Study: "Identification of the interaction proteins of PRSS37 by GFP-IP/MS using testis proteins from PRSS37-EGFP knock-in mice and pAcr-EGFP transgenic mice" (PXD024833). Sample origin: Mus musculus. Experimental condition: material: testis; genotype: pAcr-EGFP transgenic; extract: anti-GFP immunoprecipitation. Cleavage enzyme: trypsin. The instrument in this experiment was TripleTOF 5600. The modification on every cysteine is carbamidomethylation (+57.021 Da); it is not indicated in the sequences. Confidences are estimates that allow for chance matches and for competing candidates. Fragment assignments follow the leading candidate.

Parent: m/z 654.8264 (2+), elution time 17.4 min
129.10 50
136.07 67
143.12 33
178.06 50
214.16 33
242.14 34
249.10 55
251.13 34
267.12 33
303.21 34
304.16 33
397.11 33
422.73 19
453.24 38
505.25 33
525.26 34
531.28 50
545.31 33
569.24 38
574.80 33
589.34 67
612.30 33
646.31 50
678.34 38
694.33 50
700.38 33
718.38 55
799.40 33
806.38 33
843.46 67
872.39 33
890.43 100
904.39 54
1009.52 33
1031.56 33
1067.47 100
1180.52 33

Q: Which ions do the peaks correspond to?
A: y2 at 304.16 | y4 at 531.28 | y5 at 646.31 | y7 at 904.39

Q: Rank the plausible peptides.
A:
1. KIYEEDQVER (almost certain)

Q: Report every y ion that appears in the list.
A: y2, y4, y5 and y7.

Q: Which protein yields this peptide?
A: Meiosis-specific nuclear structural protein 1 (Mns1, Q61884), residues 222 to 231.